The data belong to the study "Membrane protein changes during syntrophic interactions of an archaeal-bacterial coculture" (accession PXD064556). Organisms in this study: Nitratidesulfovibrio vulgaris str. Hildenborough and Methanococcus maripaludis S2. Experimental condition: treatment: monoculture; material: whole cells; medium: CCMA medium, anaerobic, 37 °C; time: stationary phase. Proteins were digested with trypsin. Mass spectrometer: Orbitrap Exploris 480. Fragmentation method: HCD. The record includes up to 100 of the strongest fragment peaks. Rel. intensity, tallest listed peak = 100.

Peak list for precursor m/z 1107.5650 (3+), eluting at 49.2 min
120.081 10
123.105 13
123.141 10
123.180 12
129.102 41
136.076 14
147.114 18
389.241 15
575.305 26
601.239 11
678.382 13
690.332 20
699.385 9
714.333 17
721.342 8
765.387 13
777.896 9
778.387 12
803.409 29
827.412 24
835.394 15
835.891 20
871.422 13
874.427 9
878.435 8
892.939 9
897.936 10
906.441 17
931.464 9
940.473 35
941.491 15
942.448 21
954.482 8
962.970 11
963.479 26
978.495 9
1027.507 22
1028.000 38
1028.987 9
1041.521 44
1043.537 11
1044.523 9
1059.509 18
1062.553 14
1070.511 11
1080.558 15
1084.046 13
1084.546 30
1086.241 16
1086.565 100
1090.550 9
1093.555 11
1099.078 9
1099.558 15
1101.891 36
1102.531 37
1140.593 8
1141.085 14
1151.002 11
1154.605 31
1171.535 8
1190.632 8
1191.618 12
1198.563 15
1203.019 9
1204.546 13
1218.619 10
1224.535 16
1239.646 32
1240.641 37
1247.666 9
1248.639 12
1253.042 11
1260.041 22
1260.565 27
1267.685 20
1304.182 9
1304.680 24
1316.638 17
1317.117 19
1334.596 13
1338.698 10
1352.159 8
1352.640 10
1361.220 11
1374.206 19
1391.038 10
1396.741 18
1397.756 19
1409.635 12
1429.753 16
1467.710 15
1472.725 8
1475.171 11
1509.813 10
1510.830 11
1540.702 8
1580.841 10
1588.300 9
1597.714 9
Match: AASSM[Oxidation]HLLDQQKDLDAALEILTHLDGELEK (99%)
Monoisotopic mass: 3319.6606 Da
Error: +3.8 ppm
Bonds covered: 21 of 29
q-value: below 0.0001
Protein's organism: Methanococcus maripaludis
Measured neutral mass: 3319.673 Da
Ion assignments: 129.102 = y1-H2O; 147.114 = y1; 389.241 = y3; 575.305 = y5; 601.239 = b6; 690.332 = y6; 714.333 = b7; 721.342 = b13++; 777.896 = b14++; 803.409 = y7; 827.412 = b8; 835.394 = b15++; 835.891 = b15++ M+1; 878.435 = b9-CH4SO; 897.936 = b17-NH3++; 906.441 = b17++; 940.473 = y8; 942.448 = b9; 962.970 = b18++; 1027.507 = b19++; 1028.000 = b19++ M+1; 1041.521 = y9; 1070.511 = b10; 1084.046 = b20++; 1084.546 = b20++ M+1; 1101.891 = precursor-NH3+++; 1140.593 = b21++; 1141.085 = b21++ M+1; 1154.605 = y10; 1198.563 = b11; 1267.685 = y11; 1304.182 = y23++; 1304.680 = y23++ M+1; 1396.741 = y12; 1397.756 = y12 M+1; 1509.813 = y13; 1580.841 = y14